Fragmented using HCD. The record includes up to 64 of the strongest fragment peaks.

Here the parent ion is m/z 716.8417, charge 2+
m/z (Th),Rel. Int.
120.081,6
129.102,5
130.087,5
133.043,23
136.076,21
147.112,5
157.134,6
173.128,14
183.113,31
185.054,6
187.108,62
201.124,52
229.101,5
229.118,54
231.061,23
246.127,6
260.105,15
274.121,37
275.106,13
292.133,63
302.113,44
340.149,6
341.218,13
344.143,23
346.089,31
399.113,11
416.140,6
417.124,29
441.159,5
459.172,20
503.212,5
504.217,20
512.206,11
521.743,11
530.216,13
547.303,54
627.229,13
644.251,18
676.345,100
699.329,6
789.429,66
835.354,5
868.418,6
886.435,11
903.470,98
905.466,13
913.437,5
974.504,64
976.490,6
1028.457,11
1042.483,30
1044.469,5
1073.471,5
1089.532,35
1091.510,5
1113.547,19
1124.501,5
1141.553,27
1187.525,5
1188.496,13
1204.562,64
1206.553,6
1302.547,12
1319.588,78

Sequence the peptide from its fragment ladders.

A precursor at m/z 716.8417 with charge 2+ means a neutral mass of 1431.669 Da.

Starting from water plus a proton (19.018), the y series reads from the C-terminus:
y2 292.133: +273.115 = a gap, perhaps C(+57.02) + L/I, or S + W
y4 547.303: +255.170 = a gap, perhaps R + V
y5 676.345: +129.042 = E
y6 789.429: +113.084 = L/I
y7 903.470: +114.041 = N
y8 974.504: +71.034 = A
y9 1089.532: +115.028 = D
y10 1204.562: +115.030 = D
y11 1319.588: +115.026 = D
Delta mass, final y ion to intact peptide (MH+): 113.09 = L/I

b series, read from the N-terminus, beginning at a proton (1.007):
b2 229.118: +228.111 = a gap, perhaps D + L/I, or E + V, or M + P
b3 344.143: +115.025 = D
b4 459.172: +115.029 = D
b6 644.251: +185.079 = a gap, perhaps A + N, or G + Q
b(n) 1042.483: +398.232 = residues not identified by this step
b(n) 1141.553: +99.070 = V
From the final b ion to the whole peptide (MH+ minus water): 273.11 = a gap, perhaps C(+57.02) + L/I, or S + W

The complement of y 547.303 lies 156.10 from b 1042.483: R

Combined: LDDDANLERV[gap 273.115]. These steps give only the mass of each gap. I and L are not distinguished.

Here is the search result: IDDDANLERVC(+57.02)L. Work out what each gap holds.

C(+57.02)L accounts for the 273.115 gap (calc. 273.115).
The peptide's calculated mass is 1431.666 Da.

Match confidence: 0.99
Annotated peaks:
133.043	imm C(cam)
201.124	a2
229.118	b2
231.061	internal-DD
260.105	internal-VC(+57.02)
274.121	y2-H2O
292.133	y2
344.143	b3
346.089	internal-DDD
416.140	internal-DDAN
417.124	internal-DDDA
441.159	b4-H2O
459.172	b4
521.743	b9²⁺
547.303	y4
627.229	b6-NH3
644.251	b6
676.345	y5
789.429	y6
903.470	y7
974.504	y8
1042.483	b9
1089.532	y9
1113.547	a10
1141.553	b10
1204.562	y10
1319.588	y11